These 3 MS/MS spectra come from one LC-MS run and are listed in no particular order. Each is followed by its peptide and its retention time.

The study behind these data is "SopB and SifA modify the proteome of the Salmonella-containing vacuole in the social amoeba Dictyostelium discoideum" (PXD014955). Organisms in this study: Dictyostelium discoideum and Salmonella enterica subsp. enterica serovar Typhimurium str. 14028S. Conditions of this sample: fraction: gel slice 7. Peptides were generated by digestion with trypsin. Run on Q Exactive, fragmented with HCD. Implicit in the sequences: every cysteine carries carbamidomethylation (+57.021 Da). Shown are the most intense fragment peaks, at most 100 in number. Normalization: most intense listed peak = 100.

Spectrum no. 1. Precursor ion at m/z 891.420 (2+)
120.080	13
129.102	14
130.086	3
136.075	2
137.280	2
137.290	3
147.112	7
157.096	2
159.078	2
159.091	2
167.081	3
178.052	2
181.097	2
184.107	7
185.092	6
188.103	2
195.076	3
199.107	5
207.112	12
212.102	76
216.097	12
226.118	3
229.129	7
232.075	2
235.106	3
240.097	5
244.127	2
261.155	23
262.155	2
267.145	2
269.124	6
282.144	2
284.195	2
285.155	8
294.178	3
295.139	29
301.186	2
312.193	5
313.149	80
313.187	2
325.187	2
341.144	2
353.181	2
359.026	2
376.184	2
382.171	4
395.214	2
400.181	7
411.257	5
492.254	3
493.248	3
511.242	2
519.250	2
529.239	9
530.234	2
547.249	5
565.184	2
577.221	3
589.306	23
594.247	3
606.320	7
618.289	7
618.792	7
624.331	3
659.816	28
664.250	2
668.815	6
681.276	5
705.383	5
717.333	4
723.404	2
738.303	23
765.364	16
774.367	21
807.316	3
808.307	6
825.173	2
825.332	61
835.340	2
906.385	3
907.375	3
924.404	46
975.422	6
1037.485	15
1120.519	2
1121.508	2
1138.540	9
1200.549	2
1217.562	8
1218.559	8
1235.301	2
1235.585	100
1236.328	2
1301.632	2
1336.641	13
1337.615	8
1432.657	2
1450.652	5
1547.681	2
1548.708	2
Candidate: FSPNTPTIVSGSW[Dioxidation]DNK 0.90
Peak labels:
mz,ion
1235.585,y11
313.149,internal PNT
212.102,internal PN
825.332,y7
924.404,y8
295.139,internal PNT-H2O
659.816,y12-H2O++
261.155,y2
738.303,y6
774.367,y14++
765.364,y14-H2O++
1037.485,y9
129.102,y1-H2O
120.080,F immonium
1336.641,y12
207.112,a2
216.097,internal NT
529.239,b5-H2O
1138.540,y10
1218.559,y11-NH3
1217.562,y11-H2O
618.792,y11++ isotope
618.289,y11++
184.107,internal PN-CO
147.112,y1
400.181,internal SPNT
668.815,y12++
808.307,y7-NH3
185.092,internal SP
547.249,b5
681.276,y5
312.193,internal PTI
199.107,internal TP
411.257,internal PTIV
717.333,y13-NH3++
807.316,y7-H2O
906.385,y8-H2O
624.331,internal PNTPTI
235.106,b2
907.375,y8-NH3
294.178,internal PTI-H2O
167.081,internal SP-H2O
130.086,y1-NH3
577.221,y4-NH3
594.247,y4
181.097,internal TP-H2O
519.250,y9++
157.096,internal SP-CO
376.184,y3
664.250,y5-NH3
1120.519,y10-H2O
1432.657,y13-H2O
188.103,internal NT-CO
1121.508,y10-NH3
244.127,y2-NH3
159.091,W immonium
tR = 14.0 min

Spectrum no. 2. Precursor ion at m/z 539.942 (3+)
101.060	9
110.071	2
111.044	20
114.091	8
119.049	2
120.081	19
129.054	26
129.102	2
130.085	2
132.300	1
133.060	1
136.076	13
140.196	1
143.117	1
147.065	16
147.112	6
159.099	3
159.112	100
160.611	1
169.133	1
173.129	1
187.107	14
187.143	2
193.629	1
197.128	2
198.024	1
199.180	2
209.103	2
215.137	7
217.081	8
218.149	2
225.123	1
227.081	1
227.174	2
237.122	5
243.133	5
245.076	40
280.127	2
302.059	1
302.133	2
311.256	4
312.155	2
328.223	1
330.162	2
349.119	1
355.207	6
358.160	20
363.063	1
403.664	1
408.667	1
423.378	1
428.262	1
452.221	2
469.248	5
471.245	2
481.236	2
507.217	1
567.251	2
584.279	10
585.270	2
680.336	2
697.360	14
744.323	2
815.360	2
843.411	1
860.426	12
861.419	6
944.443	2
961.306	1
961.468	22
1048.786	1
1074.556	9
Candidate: SVDELLTYIN[Deamidated]NHAK 0.95
Peak labels:
mz,ion
159.112,a2
245.076,internal DE
961.468,y8
358.160,internal DEL
697.360,y6
187.107,b2
136.076,Y immonium
860.426,y7
584.279,y5
1074.556,y9
217.081,internal DE-CO
215.137,internal LT
355.207,y3
147.112,y1
469.248,y4
243.133,internal EL
481.236,y8++
199.180,internal LL-CO
130.085,y1-NH3
944.443,y8-NH3
129.102,y1-H2O
227.174,internal LL
471.245,internal DELL
110.071,H immonium
680.336,y6-NH3
302.133,b3
209.103,internal HA
567.251,y5-NH3
452.221,y4-NH3
218.149,y2
187.143,internal LT-CO
197.128,internal LT-H2O
225.123,internal EL-H2O
328.223,internal LLT
tR = 17.6 min

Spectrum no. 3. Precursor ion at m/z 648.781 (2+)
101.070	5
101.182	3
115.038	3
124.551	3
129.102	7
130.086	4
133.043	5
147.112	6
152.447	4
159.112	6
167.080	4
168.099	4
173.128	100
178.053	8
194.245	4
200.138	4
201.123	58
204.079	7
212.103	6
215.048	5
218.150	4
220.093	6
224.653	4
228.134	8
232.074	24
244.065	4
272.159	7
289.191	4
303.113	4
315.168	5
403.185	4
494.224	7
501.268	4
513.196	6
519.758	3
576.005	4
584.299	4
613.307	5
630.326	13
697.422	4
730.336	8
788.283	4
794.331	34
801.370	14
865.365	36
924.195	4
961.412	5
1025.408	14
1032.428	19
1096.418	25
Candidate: SIACAGNEM[Oxidation]Q[Deamidated]AK 0.95
Peak labels:
mz,ion
173.128,a2
201.123,b2
865.365,y8
794.331,y7
232.074,internal AC
801.370,y8-CH4SO
1025.408,y9
730.336,y7-CH4SO
204.079,internal AC-CO
494.224,y4
129.102,y1-H2O
272.159,b3
513.196,y9++
147.112,y1
133.043,C(cam) immonium
218.150,y2
200.138,y2-H2O
130.086,y1-NH3
303.113,internal ACA
tR = 5.1 min